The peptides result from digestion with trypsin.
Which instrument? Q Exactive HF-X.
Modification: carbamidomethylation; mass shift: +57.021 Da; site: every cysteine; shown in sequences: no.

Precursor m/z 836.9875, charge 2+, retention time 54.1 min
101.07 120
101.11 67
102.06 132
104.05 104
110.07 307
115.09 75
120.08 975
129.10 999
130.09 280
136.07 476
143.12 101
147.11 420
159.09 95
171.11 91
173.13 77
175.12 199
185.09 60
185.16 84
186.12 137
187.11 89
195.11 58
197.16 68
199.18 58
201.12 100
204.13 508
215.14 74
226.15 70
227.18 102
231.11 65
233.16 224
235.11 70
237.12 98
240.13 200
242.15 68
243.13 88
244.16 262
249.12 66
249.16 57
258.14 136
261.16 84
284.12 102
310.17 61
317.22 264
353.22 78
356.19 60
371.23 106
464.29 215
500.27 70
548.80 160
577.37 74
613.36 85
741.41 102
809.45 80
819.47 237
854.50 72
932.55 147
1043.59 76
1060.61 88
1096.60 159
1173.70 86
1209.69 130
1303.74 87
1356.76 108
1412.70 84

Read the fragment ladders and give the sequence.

Precursor at m/z 836.9875 and 2+, hence neutral mass 1671.960 Da.

From the C-terminus, the y series, with water plus one proton (19.018) as its origin:
y1 147.11: +128.09 = K
y2 204.13: +57.02 = G
y3 317.22: +113.09 = L/I
y4 464.29: +147.07 = F
y5 577.37: +113.08 = L/I
y ion 819.47: +242.10 = a mass that would fit N + Q
y ion 932.55: +113.08 = L/I
y ion 1060.61: +128.06 = Q
y ion 1173.70: +113.09 = L/I
Step from the final y ion to the whole peptide (MH+): 499.27 = residues not identified by this step

With a proton (1.007) as the starting point, the b ladder from the N-terminus reads:
b2 258.14: +257.13 = a mass that would fit A + W, or E + K, or R + T
b3 371.23: +113.09 = L/I
b4 500.27: +129.04 = E
b5 613.36: +113.09 = L/I
b6 741.41: +128.05 = Q
b7 854.50: +113.09 = L/I
b ion 1096.60: +242.10 = a mass that would fit N + Q
b ion 1209.69: +113.09 = L/I
b ion 1356.76: +147.07 = F
Interval from the last b ion to the full peptide (MH+ less H2O): 298.20 = residues not identified by this step

The steps fix {257.13}LELQL{242.10}LFLGK, where a mass stands for residues that they leave open. Each L may be isoleucine.

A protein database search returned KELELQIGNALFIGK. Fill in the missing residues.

257.13: KE, 257.138 by calculation
242.10: GNA, 242.102 by calculation
Its calculated mass is 1671.956 Da, and the precursor gives 1671.960.

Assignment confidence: 99%
Annotated peaks: 147.11 = y(1) | 204.13 = y(2) | 317.22 = y(3) | 464.29 = y(4) | 577.37 = y(5) | 819.47 = y(8) | 932.55 = y(9) | 1060.61 = y(10) | 1173.70 = y(11) | 258.14 = b(2) | 371.23 = b(3) | 500.27 = b(4) | 613.36 = b(5) | 741.41 = b(6) | 854.50 = b(7) | 1096.60 = b(10) | 548.80 = b(10)++ | 1209.69 = b(11) | 1356.76 = b(12) | 129.10 = y(1)-H2O | 130.09 = y(1)-NH3 | 186.12 = y(2)-H2O | 187.11 = y(2)-NH3 | 1043.59 = y(10)-NH3 | 240.13 = b(2)-H2O | 353.22 = b(3)-H2O | 101.11 = a(1) | 143.12 = int. IG-CO | 171.11 = int. IG | 215.14 = int. EL-CO | 233.16 = int. LF-CO | 242.15 = int. LQ | 243.13 = int. EL | 261.16 = int. LF | 356.19 = int. IGNA | 101.07 = immonium Q | 102.06 = immonium E | 120.08 = immonium F